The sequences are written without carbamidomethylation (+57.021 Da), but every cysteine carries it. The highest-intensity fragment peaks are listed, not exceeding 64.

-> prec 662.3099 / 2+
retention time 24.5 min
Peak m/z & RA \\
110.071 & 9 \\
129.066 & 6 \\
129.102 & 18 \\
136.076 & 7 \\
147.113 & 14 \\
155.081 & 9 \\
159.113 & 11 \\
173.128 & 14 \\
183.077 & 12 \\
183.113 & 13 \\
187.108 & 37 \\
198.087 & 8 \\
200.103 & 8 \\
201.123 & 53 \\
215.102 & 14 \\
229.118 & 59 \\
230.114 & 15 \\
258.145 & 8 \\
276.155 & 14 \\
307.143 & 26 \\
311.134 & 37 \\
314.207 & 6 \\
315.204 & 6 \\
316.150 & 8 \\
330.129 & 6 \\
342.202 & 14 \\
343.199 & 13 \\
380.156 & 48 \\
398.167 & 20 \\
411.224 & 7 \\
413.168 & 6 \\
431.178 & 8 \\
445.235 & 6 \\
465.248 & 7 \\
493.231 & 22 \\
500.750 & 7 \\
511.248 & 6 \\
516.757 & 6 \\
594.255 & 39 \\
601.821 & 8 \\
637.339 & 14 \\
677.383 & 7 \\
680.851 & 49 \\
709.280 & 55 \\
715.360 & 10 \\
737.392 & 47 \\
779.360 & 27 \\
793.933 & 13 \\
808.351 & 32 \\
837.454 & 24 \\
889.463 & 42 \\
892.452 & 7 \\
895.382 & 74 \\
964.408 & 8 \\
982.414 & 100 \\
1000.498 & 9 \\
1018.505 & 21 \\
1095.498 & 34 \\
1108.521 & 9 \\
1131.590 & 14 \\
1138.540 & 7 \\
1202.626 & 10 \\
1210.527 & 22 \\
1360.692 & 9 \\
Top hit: LDLSSVDTGECK
Estimated confidence: 99%
Calculated monoisotopic mass: 1322.6024 Da
Error: +2.2 ppm
Explained intensity: 49%
Bond coverage: 9 of 11
Organism: Homo sapiens
Precursor neutral mass: 1322.605 Da
Interpreted peaks: y1-H2O+ 129.102; y1+ 147.113; int(SV-CO) 159.113; int(SV) 187.108; a2+ 201.123; int(VD) 215.102; b2+ 229.118; y2+ 307.143; a3+ 314.207; int(DLS) 316.150; b3+ 342.202; b4-H2O+ 411.224; y5+ 594.255; y6+ 709.280; y7+ 808.351; y8+ 895.382; y9-H2O+ 964.408; y9+ 982.414; y10+ 1095.498; y11+ 1210.527

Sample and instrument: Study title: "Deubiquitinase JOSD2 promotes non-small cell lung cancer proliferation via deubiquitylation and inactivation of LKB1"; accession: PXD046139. The biological source of the sample is Homo sapiens. The study asks how the deubiquitinase JOSD2 promotes non-small cell lung cancer growth, and it identifies LKB1 as a substrate whose kinase activity JOSD2 suppresses. Recorded for this sample: material: cell lysate affinity pull-down. For digestion, trypsin was used. Recorded with HCD fragmentation (instrument: Q Exactive Plus).